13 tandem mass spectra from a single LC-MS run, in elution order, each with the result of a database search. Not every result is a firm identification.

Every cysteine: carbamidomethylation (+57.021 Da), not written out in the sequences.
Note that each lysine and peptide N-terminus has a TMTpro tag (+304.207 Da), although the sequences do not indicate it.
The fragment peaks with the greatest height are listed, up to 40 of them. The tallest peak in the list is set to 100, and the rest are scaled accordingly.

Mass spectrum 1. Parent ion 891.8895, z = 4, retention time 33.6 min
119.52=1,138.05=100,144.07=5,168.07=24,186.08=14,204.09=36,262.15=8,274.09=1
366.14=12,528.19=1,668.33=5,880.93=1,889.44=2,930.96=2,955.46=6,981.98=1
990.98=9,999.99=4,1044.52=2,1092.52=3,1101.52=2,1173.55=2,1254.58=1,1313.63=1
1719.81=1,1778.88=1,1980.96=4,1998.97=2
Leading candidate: unassigned

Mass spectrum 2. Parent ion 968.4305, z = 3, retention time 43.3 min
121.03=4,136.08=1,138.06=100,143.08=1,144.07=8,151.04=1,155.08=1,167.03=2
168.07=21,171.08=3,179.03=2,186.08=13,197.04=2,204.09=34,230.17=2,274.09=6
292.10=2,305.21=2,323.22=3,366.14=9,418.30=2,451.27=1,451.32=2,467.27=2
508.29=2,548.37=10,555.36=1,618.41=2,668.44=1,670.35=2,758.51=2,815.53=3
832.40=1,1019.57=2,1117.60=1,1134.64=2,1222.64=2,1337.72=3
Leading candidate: SIINATDP with an N-glycan of about 1769 Da, composition not settled - 0.90
Fragment ions: 138.06 (ox HexNAc fragment), 144.07 (ox HexNAc fragment), 168.07 (ox HexNAc-2H2O), 186.08 (ox HexNAc-H2O), 204.09 (ox HexNAc), 305.21 (whole tag), 366.14 (ox HexHexNAc), 618.41 (b3), 1019.57 (b7), 1134.64 (Y0), 1337.72 (Y1)

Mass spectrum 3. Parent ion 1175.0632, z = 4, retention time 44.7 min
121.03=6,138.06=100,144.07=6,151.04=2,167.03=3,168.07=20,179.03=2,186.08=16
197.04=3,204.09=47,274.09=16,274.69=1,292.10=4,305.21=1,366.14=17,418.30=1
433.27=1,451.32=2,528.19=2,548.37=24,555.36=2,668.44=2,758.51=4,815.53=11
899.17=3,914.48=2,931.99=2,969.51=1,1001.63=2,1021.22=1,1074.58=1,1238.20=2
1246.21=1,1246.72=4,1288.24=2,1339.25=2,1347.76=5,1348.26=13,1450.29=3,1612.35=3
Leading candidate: LHINHNNLTESVGPLPK with an N-glycan of about 2206 Da, composition not settled - 0.90
Fragment ions: 138.06 (ox HexNAc fragment), 144.07 (ox HexNAc fragment), 168.07 (ox HexNAc-2H2O), 186.08 (ox HexNAc-H2O), 204.09 (ox HexNAc), 274.09 (ox NeuAc-H2O), 274.69 (y2++), 292.10 (ox NeuAc), 305.21 (whole tag), 366.14 (ox HexHexNAc), 418.30 (b1), 451.32 (y1), 528.19 (ox Hex2HexNAc), 548.37 (y2), 555.36 (b2), 668.44 (b3), 758.51 (y4), 815.53 (y5), 1001.63 (y7), 1074.58 (Y4+++), 1246.21 (Y0++), 1347.76 (Y1++), 1348.26 (Y1++ isotope)

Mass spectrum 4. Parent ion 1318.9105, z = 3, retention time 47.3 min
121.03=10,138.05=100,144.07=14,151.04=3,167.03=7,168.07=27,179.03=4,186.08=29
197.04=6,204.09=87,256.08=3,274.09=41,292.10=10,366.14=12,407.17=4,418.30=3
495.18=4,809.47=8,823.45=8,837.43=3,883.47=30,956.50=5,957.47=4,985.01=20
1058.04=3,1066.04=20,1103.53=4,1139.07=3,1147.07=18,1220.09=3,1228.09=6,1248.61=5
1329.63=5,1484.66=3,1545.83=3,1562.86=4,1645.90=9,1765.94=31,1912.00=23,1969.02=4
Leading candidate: LYLDHNN[Glycan:HexNAc5Hex4Fuc1NeuAc2]LTR - 0.90
Calculated mass: 3953.7106 Da
Precursor mass error: -0.2 ppm
Bonds covered: 2 of 9
From protein: Fibromodulin (FMOD, Q06828)
Residues: 160-169
Organism: Homo sapiens
Fragment ions: 138.05 (ox HexNAc fragment), 144.07 (ox HexNAc fragment), 168.07 (ox HexNAc-2H2O), 186.08 (ox HexNAc-H2O), 204.09 (ox HexNAc), 274.09 (ox NeuAc-H2O), 292.10 (ox NeuAc), 366.14 (ox HexHexNAc), 418.30 (b1), 809.47 (b4), 883.47 (Y1++), 956.50 (Y1+Fuc++), 985.01 (Y2++), 1058.04 (Y2+Fuc++), 1066.04 (Y3++), 1147.07 (Y4++), 1228.09 (Y5++), 1562.86 (Y0), 1765.94 (Y1), 1912.00 (Y1+Fuc), 1969.02 (Y2)

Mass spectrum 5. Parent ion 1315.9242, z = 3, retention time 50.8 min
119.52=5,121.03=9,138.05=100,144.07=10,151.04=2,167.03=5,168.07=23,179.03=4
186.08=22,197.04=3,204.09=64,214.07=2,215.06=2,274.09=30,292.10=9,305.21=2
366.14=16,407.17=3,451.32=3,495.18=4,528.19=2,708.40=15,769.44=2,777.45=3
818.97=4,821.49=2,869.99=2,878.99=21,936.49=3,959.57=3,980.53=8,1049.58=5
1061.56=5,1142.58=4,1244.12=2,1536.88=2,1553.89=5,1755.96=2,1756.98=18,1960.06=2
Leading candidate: GGNVTLPCK with an N-glycan of about 2392 Da, composition not settled - 0.90
Fragment ions: 138.05 (ox HexNAc fragment), 144.07 (ox HexNAc fragment), 168.07 (ox HexNAc-2H2O), 186.08 (ox HexNAc-H2O), 204.09 (ox HexNAc), 274.09 (ox NeuAc-H2O), 292.10 (ox NeuAc), 305.21 (whole tag), 366.14 (ox HexHexNAc), 451.32 (y1), 528.19 (ox Hex2HexNAc), 708.40 (y3), 777.45 (Y0++), 821.49 (y4), 878.99 (Y1++), 980.53 (Y2++), 1061.56 (Y3++), 1142.58 (Y4++), 1553.89 (Y0), 1756.98 (Y1), 1960.06 (Y2)

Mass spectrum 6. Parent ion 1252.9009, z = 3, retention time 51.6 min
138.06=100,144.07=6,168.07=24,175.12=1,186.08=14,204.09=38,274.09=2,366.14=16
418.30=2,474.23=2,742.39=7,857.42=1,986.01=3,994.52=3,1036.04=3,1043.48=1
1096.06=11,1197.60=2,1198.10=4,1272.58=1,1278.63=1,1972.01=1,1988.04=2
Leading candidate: LANLTQGEDQYYLR carrying about 1769 Da of N-glycan of unsettled composition - 0.90
Fragment ions: 138.06 (ox HexNAc fragment), 144.07 (ox HexNAc fragment), 168.07 (ox HexNAc-2H2O), 175.12 (y1), 186.08 (ox HexNAc-H2O), 204.09 (ox HexNAc), 366.14 (ox HexHexNAc), 418.30 (b1), 742.39 (y5), 857.42 (y6), 994.52 (Y0++), 1043.48 (y8), 1096.06 (Y1++), 1197.60 (Y2++), 1198.10 (Y2++ isotope), 1272.58 (y10), 1278.63 (Y3++), 1988.04 (Y0)

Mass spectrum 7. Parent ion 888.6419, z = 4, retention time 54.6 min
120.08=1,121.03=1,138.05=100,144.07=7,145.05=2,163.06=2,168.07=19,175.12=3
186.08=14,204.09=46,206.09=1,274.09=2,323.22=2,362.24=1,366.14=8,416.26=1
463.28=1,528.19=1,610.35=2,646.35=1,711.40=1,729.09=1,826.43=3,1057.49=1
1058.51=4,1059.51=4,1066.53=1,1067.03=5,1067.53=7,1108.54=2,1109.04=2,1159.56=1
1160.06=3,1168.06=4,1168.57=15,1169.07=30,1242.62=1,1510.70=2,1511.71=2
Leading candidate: GTFTDCALAN[Glycan:HexNAc3Hex5]MTEQIR - 0.90
Calculated mass: 3550.5385 Da
Precursor mass error: -0.0 ppm
Bonds covered: 9 of 15
From protein: Collagen alpha-2(VI) chain (COL6A2, P12110)
Residues: 131-146
Organism: Homo sapiens
Fragment ions: 120.08 (imm(F)), 138.05 (ox HexNAc fragment), 144.07 (ox HexNAc fragment), 168.07 (ox HexNAc-2H2O), 175.12 (y1), 186.08 (ox HexNAc-H2O), 204.09 (ox HexNAc), 362.24 (b1), 366.14 (ox HexHexNAc), 416.26 (y3), 463.28 (b2), 528.19 (ox Hex2HexNAc), 610.35 (b3), 646.35 (y5), 711.40 (b4), 826.43 (b5), 1057.49 (b7), 1066.53 (Y0++), 1168.06 (Y1++)

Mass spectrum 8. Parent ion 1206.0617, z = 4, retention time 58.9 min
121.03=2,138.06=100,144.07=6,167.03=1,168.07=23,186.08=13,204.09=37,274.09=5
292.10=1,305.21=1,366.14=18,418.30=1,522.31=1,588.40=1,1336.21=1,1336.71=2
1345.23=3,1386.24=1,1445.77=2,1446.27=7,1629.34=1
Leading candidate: unassigned

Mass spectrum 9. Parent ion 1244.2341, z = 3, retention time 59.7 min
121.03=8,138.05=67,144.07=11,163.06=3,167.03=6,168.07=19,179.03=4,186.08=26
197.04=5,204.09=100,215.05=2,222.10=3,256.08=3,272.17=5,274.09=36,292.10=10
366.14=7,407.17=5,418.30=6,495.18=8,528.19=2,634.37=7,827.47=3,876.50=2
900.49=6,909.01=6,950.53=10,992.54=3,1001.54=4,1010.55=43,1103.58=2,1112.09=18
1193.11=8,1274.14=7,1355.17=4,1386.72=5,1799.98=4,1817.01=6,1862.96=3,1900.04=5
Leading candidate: ITDIEN[Glycan:HexNAc4Hex5NeuAc1]GSLANIPR - 0.90
Calculated mass: 3729.6785 Da
Precursor mass error: +0.5 ppm
Bonds covered: 5 of 13
From protein: Asporin (ASPN, Q9BXN1)
Residues: 277-290
Organism: Homo sapiens
Fragment ions: 138.05 (ox HexNAc fragment), 144.07 (ox HexNAc fragment), 168.07 (ox HexNAc-2H2O), 186.08 (ox HexNAc-H2O), 204.09 (ox HexNAc), 272.17 (y2), 274.09 (ox NeuAc-H2O), 292.10 (ox NeuAc), 366.14 (ox HexHexNAc), 418.30 (b1), 528.19 (ox Hex2HexNAc), 634.37 (b3), 827.47 (y8), 876.50 (b5), 909.01 (Y0++), 1010.55 (Y1++), 1112.09 (Y2++), 1193.11 (Y3++), 1274.14 (Y4++), 1355.17 (Y5++), 1817.01 (Y0)

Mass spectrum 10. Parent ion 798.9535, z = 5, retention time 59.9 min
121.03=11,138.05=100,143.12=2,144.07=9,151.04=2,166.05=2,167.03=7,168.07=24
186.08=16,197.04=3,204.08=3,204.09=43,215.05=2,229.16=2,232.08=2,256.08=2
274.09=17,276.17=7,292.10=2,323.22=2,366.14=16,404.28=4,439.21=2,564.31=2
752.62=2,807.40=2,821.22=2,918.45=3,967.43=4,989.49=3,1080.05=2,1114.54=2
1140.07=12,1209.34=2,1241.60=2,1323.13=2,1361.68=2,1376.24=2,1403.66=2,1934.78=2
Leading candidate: VCQDCPLLAPLN[Glycan:HexNAc4Hex5NeuAc1]DTR isolated at M+1 - 0.90
Calculated mass: 3988.7235 Da
Bonds covered: 6 of 14
From protein: Alpha-2-HS-glycoprotein (AHSG, P02765)
Residues: 145-159
Organism: Homo sapiens
Fragment ions: 138.05 (ox HexNAc fragment), 144.07 (ox HexNAc fragment), 168.07 (ox HexNAc-2H2O), 186.08 (ox HexNAc-H2O), 204.09 (ox HexNAc), 274.09 (ox NeuAc-H2O), 276.17 (y2), 292.10 (ox NeuAc), 366.14 (ox HexHexNAc), 404.28 (b1), 564.31 (b2), 807.40 (b4), 967.43 (b5), 1140.07 (Y1++), 1241.60 (Y2++), 1361.68 (b9), 1403.66 (Y4++)

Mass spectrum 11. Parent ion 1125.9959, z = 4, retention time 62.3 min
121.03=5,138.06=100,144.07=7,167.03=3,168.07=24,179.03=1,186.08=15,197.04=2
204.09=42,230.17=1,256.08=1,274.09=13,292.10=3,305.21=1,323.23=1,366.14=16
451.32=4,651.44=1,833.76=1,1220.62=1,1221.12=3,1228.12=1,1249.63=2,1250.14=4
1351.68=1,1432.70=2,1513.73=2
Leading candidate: unassigned

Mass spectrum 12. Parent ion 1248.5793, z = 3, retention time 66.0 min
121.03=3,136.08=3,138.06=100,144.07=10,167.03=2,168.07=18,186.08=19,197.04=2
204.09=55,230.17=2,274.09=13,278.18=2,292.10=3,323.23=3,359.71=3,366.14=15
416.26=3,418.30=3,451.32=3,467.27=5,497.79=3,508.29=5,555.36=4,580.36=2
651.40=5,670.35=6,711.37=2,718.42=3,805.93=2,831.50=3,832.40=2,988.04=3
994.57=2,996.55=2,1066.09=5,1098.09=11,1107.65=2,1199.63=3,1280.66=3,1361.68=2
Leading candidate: N[Glycan:HexNAc4Hex4NeuAc1]M[Oxidation]TLFSDLVAEK - 0.90
Calculated mass: 3742.7137 Da
Precursor mass error: +0.6 ppm
Bonds covered: 3 of 11
From protein: Collagen alpha-2(VI) chain (COL6A2, P12110)
Residues: 785-796
Organism: Homo sapiens
Fragment ions: 138.06 (ox HexNAc fragment), 144.07 (ox HexNAc fragment), 168.07 (ox HexNAc-2H2O), 186.08 (ox HexNAc-H2O), 204.09 (ox HexNAc), 274.09 (ox NeuAc-H2O), 292.10 (ox NeuAc), 366.14 (ox HexHexNAc), 451.32 (y1), 580.36 (y2), 651.40 (y3), 996.55 (Y0++), 1098.09 (Y1++), 1199.63 (Y2++), 1280.66 (Y3++), 1361.68 (Y4++)

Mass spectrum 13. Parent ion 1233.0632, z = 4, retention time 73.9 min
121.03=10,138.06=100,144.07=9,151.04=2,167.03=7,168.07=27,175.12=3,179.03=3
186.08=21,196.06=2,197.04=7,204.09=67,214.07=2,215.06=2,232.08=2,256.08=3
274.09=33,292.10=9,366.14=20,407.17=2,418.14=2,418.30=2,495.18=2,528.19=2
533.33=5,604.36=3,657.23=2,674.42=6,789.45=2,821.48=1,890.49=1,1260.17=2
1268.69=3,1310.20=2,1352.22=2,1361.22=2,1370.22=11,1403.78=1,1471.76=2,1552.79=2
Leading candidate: LDAPTNLQFVNETDSTVLVR with an N-glycan of about 2393 Da, composition not settled - 0.90
Fragment ions: 138.06 (ox HexNAc fragment), 144.07 (ox HexNAc fragment), 168.07 (ox HexNAc-2H2O), 175.12 (y1), 186.08 (ox HexNAc-H2O), 204.09 (ox HexNAc), 274.09 (ox NeuAc-H2O), 292.10 (ox NeuAc), 366.14 (ox HexHexNAc), 418.30 (b1), 528.19 (ox Hex2HexNAc), 533.33 (b2), 604.36 (b3), 657.23 (ox HexHexNAcNeuAc), 674.42 (y6), 789.45 (y7), 890.49 (y8), 1268.69 (Y0++), 1370.22 (Y1++), 1403.78 (b10), 1471.76 (Y2++), 1552.79 (Y3++)

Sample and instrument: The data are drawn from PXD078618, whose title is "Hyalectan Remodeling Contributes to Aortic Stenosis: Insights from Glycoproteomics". Organism of origin: Homo sapiens. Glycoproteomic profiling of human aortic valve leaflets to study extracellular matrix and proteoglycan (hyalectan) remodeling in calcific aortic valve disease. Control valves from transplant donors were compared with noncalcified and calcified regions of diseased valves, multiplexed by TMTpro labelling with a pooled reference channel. Sample details: material: aortic valve leaflet; extract: guanidine HCl extract, glycopeptide enriched (HILIC-Z); multiplexed groups: control valve, noncalcified and calcified regions of diseased valve, pooled reference. Cleaved with trypsin. Instrument and fragmentation method: Orbitrap Ascend, HCD.